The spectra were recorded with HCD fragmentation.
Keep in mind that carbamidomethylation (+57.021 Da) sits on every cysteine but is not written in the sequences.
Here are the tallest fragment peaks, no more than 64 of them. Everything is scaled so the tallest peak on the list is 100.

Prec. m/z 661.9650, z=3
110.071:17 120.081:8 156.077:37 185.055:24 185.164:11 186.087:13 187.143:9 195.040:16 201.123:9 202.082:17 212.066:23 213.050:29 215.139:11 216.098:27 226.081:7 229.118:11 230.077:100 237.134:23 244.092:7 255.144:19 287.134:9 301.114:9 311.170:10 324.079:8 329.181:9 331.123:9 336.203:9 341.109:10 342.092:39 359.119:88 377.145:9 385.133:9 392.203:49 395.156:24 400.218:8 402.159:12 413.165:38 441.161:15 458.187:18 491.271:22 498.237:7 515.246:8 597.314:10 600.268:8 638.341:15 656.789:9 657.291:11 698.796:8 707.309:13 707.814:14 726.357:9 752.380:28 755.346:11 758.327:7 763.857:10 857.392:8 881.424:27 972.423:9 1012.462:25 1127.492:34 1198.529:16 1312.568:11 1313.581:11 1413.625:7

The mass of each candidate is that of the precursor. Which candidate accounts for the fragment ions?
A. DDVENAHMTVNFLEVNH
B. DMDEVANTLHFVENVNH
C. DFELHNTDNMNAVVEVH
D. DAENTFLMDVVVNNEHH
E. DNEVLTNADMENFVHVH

The answer is DNEVLTNADMENFVHVH, option E.

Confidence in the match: 0.99
Labelled peaks: y1 156.077 | y2 255.144 | y3 392.203 | y4 491.271 | y5 638.341 | y6 752.380 | y7 881.424 | y8 1012.462 | y9 1127.492 | y10 1198.529 | y11 1312.568 | y11²⁺ 656.789 | y12 1413.625 | y12²⁺ 707.309 | y13²⁺ 763.857 | b2 230.077 | b3 359.119 | b4 458.187 | b8 857.392 | b9 972.423 | y2-H2O 237.134 | y12-NH3²⁺ 698.796 | y13-NH3²⁺ 755.346 | b2-H2O 212.066 | b2-NH3 213.050 | b3-H2O 341.109 | b3-NH3 342.092 | b4-NH3 441.161 | a2 202.082 | a3 331.123 | internal NA 186.087 | internal LT-CO 187.143 | internal EV-CO 201.123 | internal LT 215.139 | internal TN 216.098 | internal NE-H2O 226.081 | internal EV 229.118 | internal NE 244.092 | internal TNA 287.134 | internal NAD 301.114 | internal LTN-H2O 311.170 | internal LTN 329.181 | internal VHV 336.203 | internal LTNA 400.218 | internal TNAD 402.159 | imm. H 110.071 | imm. F 120.081 | y11²⁺ iso1 657.291 | y12²⁺ iso1 707.814 | y11 iso1 1313.581